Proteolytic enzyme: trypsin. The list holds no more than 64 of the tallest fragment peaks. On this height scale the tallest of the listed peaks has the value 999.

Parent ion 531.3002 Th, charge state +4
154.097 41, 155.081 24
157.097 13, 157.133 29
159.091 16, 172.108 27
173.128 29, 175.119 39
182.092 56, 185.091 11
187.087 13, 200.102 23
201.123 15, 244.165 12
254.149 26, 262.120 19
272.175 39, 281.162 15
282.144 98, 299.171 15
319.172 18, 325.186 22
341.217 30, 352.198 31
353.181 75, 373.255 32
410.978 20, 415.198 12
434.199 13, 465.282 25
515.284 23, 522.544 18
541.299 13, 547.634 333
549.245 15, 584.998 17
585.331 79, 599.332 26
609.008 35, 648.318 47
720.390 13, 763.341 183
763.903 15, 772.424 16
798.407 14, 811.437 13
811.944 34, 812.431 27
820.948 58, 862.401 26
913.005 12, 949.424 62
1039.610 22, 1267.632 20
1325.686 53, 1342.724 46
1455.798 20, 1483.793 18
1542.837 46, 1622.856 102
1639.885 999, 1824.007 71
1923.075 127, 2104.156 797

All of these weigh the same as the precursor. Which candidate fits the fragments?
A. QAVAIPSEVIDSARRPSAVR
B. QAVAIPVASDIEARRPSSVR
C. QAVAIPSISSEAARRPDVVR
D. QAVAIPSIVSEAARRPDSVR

Choice C (QAVAIPSISSEAARRPDVVR).

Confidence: almost certain
Annotation: 157.097 [int(PS-CO)] | 172.108 [a2] | 173.128 [int(SI-CO)] | 175.119 [y1] | 182.092 [b2-H2O] | 185.091 [int(PS)] | 200.102 [b2] | 201.123 [int(SI)] | 281.162 [b3-H2O] | 282.144 [b3-NH3] | 299.171 [b3] | 352.198 [b4-H2O] | 353.181 [b4-NH3] | 373.255 [y3] | 465.282 [b5-H2O] | 584.998 [y16+++] | 585.331 [y5] | 811.437 [y15-H2O++] | 1039.610 [y9] | 1325.686 [y12-NH3] | 1342.724 [y12] | 1455.798 [y13] | 1542.837 [y14] | 1622.856 [y15-NH3] | 1639.885 [y15] | 1824.007 [y17] | 1923.075 [y18]
Likely also present: IWDVNMER, 2+, precursor 531.76. Ions: 415.198 [b3] | 549.245 [y4] | 763.341 [y6] | 949.424 [y7]